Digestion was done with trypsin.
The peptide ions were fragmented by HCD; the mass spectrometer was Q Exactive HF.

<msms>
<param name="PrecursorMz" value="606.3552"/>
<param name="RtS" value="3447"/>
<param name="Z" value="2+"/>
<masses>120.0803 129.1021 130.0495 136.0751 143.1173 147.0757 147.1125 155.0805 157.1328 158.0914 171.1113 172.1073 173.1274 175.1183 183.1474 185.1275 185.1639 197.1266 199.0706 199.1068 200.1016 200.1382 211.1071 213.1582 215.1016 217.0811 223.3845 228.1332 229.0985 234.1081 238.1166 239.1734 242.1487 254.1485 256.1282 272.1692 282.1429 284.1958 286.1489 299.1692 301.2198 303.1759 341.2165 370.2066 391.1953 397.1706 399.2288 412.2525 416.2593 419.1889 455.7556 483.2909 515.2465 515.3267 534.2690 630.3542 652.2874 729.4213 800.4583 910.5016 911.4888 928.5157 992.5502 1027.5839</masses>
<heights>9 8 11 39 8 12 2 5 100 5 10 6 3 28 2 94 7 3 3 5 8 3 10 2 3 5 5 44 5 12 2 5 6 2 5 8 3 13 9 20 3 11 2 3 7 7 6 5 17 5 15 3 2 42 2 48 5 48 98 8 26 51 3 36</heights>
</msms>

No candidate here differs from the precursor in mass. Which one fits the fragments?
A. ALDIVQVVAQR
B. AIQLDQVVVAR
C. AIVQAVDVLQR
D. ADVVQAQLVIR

C - AIVQAVDVLQR. Match counts for b and y ions: 4 for A, 3 for B, 13 for C and 1 for D.

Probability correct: 0.99
What each peak is: 175.1183: y1, 303.1759: y2, 416.2593: y3, 515.3267: y4, 630.3542: y5, 729.4213: y6, 800.4583: y7, 928.5157: y8, 1027.5839: y9, 185.1275: b2, 284.1958: b3, 412.2525: b4, 483.2909: b5, 158.0914: y1-17, 286.1489: y2-17, 399.2288: y3-17, 910.5016: y8-18, 911.4888: y8-17, 455.7556: y8-18(2+), 157.1328: a2, 143.1173: internal AV-28, 171.1113: internal AV, 172.1073: internal QA-28, 185.1639: internal IV-28, 200.1016: internal QA, 200.1382: internal VQ-28, 213.1582: internal IV, 215.1016: internal VD, 228.1332: internal VQ, 242.1487: internal LQ, 299.1692: internal VQA, 341.2165: internal IVQ